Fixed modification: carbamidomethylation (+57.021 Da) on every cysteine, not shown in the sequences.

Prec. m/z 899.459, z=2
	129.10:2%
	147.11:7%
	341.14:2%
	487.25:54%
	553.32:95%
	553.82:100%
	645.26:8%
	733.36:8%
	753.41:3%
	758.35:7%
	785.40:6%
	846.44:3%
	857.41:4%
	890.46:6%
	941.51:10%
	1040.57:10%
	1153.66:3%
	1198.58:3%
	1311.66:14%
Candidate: EYSAGHIVGAVNIPQDK
Certainty: 0.90
Modified residues: none
Calculated mass: 1796.9057 Da
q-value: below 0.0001
Observed mass: 1796.903 Da
Interpreted peaks: 487.25 y4, 1311.66 b13, 1040.57 y10, 941.51 y9, 645.26 b6, 758.35 b7, 147.11 y1, 890.46 p-H2O++, 857.41 b8, 1198.58 b12, 753.41 y15++, 1153.66 y11, 341.14 internal-PQD

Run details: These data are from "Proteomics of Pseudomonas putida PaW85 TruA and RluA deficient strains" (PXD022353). Sample: Pseudomonas putida KT2440. The protease here was trypsin. Instrument for these spectra: LTQ Orbitrap XL.